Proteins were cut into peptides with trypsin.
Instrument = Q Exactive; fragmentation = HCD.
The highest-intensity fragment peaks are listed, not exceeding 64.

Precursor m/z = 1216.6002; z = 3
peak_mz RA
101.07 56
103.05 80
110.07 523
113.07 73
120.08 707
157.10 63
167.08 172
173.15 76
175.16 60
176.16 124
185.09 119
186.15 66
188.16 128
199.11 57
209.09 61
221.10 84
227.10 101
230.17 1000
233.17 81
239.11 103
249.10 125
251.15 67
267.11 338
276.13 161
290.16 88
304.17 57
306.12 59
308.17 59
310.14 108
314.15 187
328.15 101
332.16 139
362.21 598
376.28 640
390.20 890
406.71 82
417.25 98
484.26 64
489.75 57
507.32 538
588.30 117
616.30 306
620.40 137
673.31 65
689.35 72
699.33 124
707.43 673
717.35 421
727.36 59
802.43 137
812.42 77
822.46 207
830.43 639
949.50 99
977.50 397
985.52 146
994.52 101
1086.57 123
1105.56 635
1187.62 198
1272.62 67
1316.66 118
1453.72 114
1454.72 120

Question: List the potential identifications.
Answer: (+229.16)-C(+57.02)PETLFQPSFIGMESAGIHETTYN(+0.98)SIMK(+229.16)
Assignment confidence: secure

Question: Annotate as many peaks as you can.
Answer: {"imm Q": 101.07, "imm H": 110.07, "imm F": 120.08, "int PS-CO": 157.10, "int PS-H2O": 167.08, "int PS": 185.09, "int PE-CO": 199.11, "int PE-H2O": 209.09, "int PE": 227.10, "tag ion": 230.17, "int HE-CO": 239.11, "int HE-H2O": 249.10, "int IH": 251.15, "int HE": 267.11, "int FQ": 276.13, "int GIH": 308.17, "int PET-H2O": 310.14, "int PSF-H2O": 314.15, "int PET": 328.15, "int PSF": 332.16, "a1": 362.21, "y1": 376.28, "b1": 390.20, "y6-H2O^2": 484.26, "y2": 507.32, "a3": 588.30, "b3": 616.30, "y3": 620.40, "a4": 689.35, "b4-H2O": 699.33, "y4": 707.43, "b4": 717.35, "y10^2": 727.36, "a5": 802.43, "y12^2": 812.42, "y5": 822.46, "b5": 830.43, "a6": 949.50, "b6": 977.50, "y6": 985.52, "y7": 1086.57, "b7": 1105.56, "y8": 1187.62, "b9-NH3": 1272.62, "y9": 1316.66, "y10": 1453.72, "y10 iso1": 1454.72}